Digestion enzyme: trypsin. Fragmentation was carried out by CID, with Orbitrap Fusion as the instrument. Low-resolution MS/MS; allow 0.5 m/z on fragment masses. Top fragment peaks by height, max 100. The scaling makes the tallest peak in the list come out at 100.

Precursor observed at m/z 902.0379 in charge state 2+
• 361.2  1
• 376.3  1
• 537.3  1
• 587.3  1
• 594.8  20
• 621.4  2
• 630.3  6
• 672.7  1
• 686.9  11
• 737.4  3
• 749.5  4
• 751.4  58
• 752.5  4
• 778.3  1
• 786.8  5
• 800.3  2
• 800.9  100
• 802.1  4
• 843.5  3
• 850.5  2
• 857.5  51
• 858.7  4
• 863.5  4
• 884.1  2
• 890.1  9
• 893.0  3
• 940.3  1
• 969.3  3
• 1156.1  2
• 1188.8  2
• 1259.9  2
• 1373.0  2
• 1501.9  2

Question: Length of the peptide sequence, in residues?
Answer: 12 residues in total.

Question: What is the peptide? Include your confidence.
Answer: [+229.1629]-K[+229.1629]FEPLDALEVLA (confident, 99%)

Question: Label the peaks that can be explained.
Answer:
| m/z | ion |
|---|---|
| 594.8 | b(6)++ |
| 686.9 | b(8)++ |
| 751.4 | b(9)++ |
| 800.9 | b(10)++ |
| 843.5 | y(8) |
| 857.5 | b(11)++ |
| 863.5 | b(3) |
| 893.0 | parent-H2O++ |
| 1188.8 | b(6) |
| 1259.9 | b(7) |
| 1373.0 | b(8) |
| 1501.9 | b(9) |

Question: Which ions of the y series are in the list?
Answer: y8.

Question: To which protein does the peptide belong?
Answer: Ubiquitinconjugating enzyme subfamily protein (PAPYR_6789, A0ABQ8UK41), residues 297 to 308.